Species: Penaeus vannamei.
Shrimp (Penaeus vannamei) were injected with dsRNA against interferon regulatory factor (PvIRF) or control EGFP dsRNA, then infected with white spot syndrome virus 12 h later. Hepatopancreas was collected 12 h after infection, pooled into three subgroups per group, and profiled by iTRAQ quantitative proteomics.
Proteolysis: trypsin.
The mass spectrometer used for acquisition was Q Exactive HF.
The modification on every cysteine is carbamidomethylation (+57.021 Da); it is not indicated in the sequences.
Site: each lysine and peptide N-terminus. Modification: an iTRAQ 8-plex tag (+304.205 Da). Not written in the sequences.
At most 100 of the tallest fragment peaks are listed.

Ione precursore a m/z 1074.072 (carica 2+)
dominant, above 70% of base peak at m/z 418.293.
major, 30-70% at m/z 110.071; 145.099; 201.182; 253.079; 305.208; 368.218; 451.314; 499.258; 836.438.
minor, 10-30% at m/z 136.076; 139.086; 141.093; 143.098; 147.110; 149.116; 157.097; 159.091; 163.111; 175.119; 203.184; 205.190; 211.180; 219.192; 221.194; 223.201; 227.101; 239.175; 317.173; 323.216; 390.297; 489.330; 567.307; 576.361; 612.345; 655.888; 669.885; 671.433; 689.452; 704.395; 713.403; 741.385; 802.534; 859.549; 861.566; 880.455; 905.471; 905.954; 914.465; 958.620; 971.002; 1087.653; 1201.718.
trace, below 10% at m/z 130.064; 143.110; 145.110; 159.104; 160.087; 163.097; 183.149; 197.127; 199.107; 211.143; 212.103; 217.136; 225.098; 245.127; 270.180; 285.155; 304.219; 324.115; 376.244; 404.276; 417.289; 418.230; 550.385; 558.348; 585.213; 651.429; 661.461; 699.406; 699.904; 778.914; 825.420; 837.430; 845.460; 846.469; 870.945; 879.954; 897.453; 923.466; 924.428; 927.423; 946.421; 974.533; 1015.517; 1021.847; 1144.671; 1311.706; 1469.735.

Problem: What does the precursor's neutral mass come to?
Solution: Mass (neutral) 2146.129 Da, computed as (m/z − 1.00728) × 2.

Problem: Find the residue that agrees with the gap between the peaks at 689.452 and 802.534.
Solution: The two peaks differ by 113.082; this matches leucine or isoleucine (L/I), residue mass 113.084.

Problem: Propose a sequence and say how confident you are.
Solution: IASLLGVEGGHSMDSSLAV - 0.99

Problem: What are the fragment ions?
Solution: y9+ at 946.421, b1+ at 418.293, b2+ at 489.330, b3+ at 576.361, b4+ at 689.452, b5+ at 802.534, b6+ at 859.549, b7+ at 958.620, b8+ at 1087.653, b9+ at 1144.671, b10+ at 1201.718, b11++ at 669.885, b12++ at 713.403, b13++ at 778.914, b14++ at 836.438, b15++ at 879.954, b16++ at 923.466, b18++ at 1015.517, b3-H2O+ at 558.348, b4-H2O+ at 671.433, b12-H2O++ at 704.395, b15-H2O++ at 870.945, b16-H2O++ at 914.465, b17-H2O++ at 971.002, a1+ at 390.297, internal LGV at 270.180, Imm-H at 110.071, tag ion at 305.208, b15++ isotope at 880.455

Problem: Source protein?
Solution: Dipeptidase (C7M84_002357, A0A423TR38), residues 260 to 278.

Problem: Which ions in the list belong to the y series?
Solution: y9.